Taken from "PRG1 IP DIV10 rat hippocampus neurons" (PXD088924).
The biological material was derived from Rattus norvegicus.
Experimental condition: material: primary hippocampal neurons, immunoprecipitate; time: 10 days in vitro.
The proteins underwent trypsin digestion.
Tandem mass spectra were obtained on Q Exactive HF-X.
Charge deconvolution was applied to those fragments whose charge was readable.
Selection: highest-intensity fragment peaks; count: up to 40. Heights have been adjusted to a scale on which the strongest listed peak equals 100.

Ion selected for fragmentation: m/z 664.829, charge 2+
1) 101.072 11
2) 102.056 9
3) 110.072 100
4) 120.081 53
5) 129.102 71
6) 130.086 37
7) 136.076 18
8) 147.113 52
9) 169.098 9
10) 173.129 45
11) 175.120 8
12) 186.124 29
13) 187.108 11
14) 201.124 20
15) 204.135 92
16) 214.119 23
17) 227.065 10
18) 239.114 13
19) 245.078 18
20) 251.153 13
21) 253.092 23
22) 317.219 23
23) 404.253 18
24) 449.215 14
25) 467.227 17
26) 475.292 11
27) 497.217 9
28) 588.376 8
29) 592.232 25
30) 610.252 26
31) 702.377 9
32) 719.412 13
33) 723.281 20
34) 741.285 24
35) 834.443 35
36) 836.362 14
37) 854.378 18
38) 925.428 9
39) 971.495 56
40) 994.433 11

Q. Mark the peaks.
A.
110.072,immonium H
204.135,y2
129.102,y1-H2O
971.495,y9
147.113,y1
173.129,internal SL-CO
130.086,y1-NH3
834.443,y8
186.124,y2-H2O
610.252,b5
592.232,b5-H2O
741.285,b6
253.092,internal HD
317.219,y3
201.124,internal SL
723.281,b6-H2O
245.078,b2
854.378,b7
404.253,y4
836.362,b7-H2O
251.153,internal LH
719.412,y7
994.433,b9-H2O
475.292,y5
187.108,y2-NH3
227.065,b2-H2O
925.428,b8
702.377,y7-NH3
102.056,a1
497.217,internal LHDM
588.376,y6

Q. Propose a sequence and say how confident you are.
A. EDLHDMLASLGK, 99%